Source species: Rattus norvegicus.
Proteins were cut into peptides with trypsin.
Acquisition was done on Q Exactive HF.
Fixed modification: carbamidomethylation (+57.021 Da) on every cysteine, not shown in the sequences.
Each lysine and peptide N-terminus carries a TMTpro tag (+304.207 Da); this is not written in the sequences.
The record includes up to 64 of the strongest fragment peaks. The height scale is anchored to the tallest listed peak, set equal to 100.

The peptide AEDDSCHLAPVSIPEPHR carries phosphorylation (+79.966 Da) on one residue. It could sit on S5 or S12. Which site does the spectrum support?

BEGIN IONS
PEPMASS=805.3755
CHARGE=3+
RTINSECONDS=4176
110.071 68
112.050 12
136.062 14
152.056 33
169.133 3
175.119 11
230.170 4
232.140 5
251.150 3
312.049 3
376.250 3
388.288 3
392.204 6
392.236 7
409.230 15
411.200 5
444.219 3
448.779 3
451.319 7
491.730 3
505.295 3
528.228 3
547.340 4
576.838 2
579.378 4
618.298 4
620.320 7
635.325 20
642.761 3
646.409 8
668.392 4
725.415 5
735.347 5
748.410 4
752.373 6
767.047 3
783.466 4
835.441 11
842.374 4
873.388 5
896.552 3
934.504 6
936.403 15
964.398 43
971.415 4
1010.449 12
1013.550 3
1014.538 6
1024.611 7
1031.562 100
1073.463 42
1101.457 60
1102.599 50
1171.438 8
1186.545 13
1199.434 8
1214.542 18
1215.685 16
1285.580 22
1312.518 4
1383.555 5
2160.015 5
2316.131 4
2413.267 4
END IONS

A fit to y9 at 1031.562, y10 at 1102.599 and y11 at 1215.685 is obtained with S5 and not with S12. With the modification at S5, the peptide reads AEDDS[Phospho]CHLAPVSIPEPHR.

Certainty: 99%
Fragment annotation: y9 (1031.562), immonium H (110.071), b7-H3PO4 (1101.457), y10 (1102.599), b6-H3PO4 (964.398), b9-H3PO4 (1285.580), y5 (635.325), b8-H3PO4 (1214.542), y11 (1215.685), y3 (409.230), y7 (835.441), y1 (175.119), b7 (1199.434), a7 (1171.438), b3 (620.320), y8 (934.504), y3-NH3 (392.204), y9-NH3 (1014.538), b4 (735.347), b9 (1383.555), y6 (748.410), b8 (1312.518), y5-NH3 (618.298), int HL (251.150), y9-H2O (1013.550), b1 (376.250), b2 (505.295)